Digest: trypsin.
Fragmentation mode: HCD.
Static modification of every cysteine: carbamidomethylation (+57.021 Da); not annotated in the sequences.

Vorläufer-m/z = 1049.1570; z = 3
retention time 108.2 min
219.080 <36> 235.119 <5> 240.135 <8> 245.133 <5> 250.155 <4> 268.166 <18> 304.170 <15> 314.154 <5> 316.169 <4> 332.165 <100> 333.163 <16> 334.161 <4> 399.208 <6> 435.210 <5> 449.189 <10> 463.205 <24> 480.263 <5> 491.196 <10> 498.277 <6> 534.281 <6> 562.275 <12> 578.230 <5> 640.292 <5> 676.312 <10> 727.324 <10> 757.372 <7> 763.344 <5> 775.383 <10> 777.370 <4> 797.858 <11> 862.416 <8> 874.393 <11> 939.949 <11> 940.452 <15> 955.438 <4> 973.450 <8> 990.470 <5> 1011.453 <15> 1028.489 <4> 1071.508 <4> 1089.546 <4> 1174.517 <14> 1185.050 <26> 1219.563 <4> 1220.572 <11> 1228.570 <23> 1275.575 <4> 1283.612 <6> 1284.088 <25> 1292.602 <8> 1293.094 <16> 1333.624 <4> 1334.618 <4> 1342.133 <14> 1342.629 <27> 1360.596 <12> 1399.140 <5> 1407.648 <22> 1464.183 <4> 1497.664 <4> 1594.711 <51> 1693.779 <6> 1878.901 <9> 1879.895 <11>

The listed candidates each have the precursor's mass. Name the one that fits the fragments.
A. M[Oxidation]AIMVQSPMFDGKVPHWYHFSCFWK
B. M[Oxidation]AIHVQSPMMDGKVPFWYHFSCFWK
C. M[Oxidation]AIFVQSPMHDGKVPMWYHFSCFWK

It is A, M[Oxidation]AIMVQSPMFDGKVPHWYHFSCFWK. How many b and y ions does each candidate match? 24 for A, 12 for B and 11 for C.

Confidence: 99%
Peak identities:
219.080: b2
235.119: int(PH)
245.133: int(IM)
268.166: b3-CH4SO
304.170: a3
314.154: b3-H2O
316.169: y2-NH3
332.165: b3
399.208: b4-CH4SO
435.210: a4
463.205: b4
480.263: y3
491.196: int(PMFD)
498.277: b5-CH4SO
534.281: a5
562.275: b5
640.292: y4
676.312: int(PMFDGK)
727.324: y5
777.370: b7
797.858: y11^2
874.393: y6
939.949: y14^2
940.452: y14^2+i
1011.453: y7
1174.517: y8
1185.050: y18^2
1219.563: y19-H2O^2
1228.570: y19^2
1284.088: y20-NH3^2
1292.602: y20^2
1293.094: y20^2+i
1333.624: y21-NH3^2
1342.133: y21^2
1342.629: y21^2+i
1360.596: y9
1399.140: y22-NH3^2
1407.648: y22^2
1464.183: y23^2
1497.664: y10
1594.711: y11
1693.779: y12
1878.901: y14
1879.895: y14+i